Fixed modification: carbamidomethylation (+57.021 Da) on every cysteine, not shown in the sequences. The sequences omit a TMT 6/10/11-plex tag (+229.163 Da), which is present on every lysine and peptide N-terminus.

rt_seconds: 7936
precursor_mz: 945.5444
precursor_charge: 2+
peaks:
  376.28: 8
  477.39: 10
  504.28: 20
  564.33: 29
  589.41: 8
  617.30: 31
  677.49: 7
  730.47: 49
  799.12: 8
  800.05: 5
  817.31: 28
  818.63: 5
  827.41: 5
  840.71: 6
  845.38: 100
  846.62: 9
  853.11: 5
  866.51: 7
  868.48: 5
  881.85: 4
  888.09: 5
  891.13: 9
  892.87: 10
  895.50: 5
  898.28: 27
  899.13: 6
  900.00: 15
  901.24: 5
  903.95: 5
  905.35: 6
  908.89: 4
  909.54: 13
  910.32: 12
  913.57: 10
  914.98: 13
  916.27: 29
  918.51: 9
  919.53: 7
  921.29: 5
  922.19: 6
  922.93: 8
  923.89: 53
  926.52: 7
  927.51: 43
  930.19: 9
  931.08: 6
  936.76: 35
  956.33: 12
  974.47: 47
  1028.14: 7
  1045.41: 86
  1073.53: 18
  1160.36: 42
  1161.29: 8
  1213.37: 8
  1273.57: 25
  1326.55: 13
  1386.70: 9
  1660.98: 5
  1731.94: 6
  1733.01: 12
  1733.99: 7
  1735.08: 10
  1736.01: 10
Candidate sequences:
1. NCLLSVEPAISTK (prob. 99%)
Modifications: only the fixed ones
Formula: C77[13C]8H146N18[15N]2O25S
Monoisotopic mass: 1889.0698 Da
Fragment assignments: y1 at 376.28, y2 at 477.39, b2 at 504.28, y3 at 564.33, b3 at 617.30, y4 at 677.49, b4 at 730.47, b5-H2O at 799.12, b5-H2O isotope at 800.05, b5 at 817.31, y6-H2O at 827.41, y6 at 845.38, b6-H2O at 898.28, b6-H2O isotope at 899.13, b6 at 916.27, p-H2O++ at 936.76, y7-H2O at 956.33, y7 at 974.47, b7 at 1045.41, y8 at 1073.53, y9 at 1160.36, y9 isotope at 1161.29, b9 at 1213.37, y10 at 1273.57, b10 at 1326.55, y11 at 1386.70

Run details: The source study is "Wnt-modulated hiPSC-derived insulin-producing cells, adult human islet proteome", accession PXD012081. organism=Homo sapiens. The sample: run type: fraction series; material: hiPSC-derived pancreatic endocrine cells and adult pancreatic islets (mixed in TMT pool); extract: basic pH reversed-phase peptide fraction. Cleaved with trypsin. Acquired on Orbitrap Fusion with CID. The fragment scans are low resolution (about ±0.5 m/z).